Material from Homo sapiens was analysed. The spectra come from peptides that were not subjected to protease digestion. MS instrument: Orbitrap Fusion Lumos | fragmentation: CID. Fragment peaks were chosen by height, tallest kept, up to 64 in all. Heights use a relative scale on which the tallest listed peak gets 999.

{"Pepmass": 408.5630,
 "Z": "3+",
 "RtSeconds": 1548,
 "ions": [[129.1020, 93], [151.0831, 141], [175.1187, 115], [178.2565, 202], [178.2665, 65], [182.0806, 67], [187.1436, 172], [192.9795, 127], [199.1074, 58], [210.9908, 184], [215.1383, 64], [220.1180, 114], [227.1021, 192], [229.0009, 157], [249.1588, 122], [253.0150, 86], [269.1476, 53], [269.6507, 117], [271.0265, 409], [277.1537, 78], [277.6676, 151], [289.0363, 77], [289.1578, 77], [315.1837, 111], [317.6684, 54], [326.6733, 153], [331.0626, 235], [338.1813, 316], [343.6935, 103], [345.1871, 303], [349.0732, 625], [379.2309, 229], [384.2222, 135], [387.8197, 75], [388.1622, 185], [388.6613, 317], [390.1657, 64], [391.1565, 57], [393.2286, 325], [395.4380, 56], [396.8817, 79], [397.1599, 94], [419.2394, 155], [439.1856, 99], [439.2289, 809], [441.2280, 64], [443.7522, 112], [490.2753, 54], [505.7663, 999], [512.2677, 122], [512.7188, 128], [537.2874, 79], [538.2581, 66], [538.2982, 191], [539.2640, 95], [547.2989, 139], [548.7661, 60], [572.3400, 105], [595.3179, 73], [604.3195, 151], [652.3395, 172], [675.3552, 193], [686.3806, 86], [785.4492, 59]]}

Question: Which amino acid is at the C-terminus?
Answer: Arginine, R.

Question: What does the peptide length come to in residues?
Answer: A total of 11 residues.

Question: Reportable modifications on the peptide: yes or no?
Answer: No reportable modification.

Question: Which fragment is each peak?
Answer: [(175.1187, "y1"), (338.1813, "y2"), (439.2289, "y3"), (220.1180, "y3^2"), (538.2982, "y4"), (269.6507, "y4^2"), (595.3179, "y5"), (652.3395, "y6"), (326.6733, "y6^2"), (441.2280, "y8^2"), (572.3400, "b5"), (315.1837, "b6^2"), (686.3806, "b7"), (343.6935, "b7^2"), (785.4492, "b8"), (393.2286, "b8^2"), (443.7522, "b9^2"), (289.1578, "y5-H2O^2"), (317.6684, "y6-H2O^2"), (277.6676, "b5-H2O^2"), (384.2222, "b8-H2O^2")]

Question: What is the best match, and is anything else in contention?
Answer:
1. KTLTQGGVTYR	99%

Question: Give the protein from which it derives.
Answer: Four and a half LIM domains protein 3 (FHL3, Q13643), residues 167 to 177.

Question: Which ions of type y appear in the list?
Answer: y1, y2, y3, y4, y5, y6 and y8.

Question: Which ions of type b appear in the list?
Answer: b5, b6, b7, b8 and b9.